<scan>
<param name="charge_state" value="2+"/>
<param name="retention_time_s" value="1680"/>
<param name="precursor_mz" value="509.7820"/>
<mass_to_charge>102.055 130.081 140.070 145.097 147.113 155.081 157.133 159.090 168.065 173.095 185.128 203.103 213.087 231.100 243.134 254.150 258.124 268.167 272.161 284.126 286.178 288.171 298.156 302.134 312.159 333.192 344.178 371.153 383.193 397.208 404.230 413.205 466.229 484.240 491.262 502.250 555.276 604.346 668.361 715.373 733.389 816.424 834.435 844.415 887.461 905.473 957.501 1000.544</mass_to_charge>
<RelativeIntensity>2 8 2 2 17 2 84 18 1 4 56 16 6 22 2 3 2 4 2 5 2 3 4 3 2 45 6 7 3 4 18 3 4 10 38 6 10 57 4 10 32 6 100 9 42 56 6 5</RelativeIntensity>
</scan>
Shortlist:
  LATELSAWK: confident, 99%
Calculated mass: 1017.5495 Da; Precursor error: -0.0 ppm; Matched intensity: 82%
Marked peaks: y1 (147.11); y2 (333.19); y3 (404.23); y4 (491.26); y5 (604.35); y6 (733.39); y7 (834.44); y8 (905.47); b2 (185.13); b3 (286.18); y6-H2O (715.37); y7-H2O (816.42); y8-H2O (887.46); b3-H2O (268.17); b4-H2O (397.21); b7-H2O (668.36); a2 (157.13); internal EL (243.13); internal LSA-H2O (254.15); internal AW (258.12); internal LSA (272.16); internal ATE-H2O (284.13); internal ATE (302.13); immonium E (102.06); immonium W (159.09)

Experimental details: Cleavage enzyme: trypsin.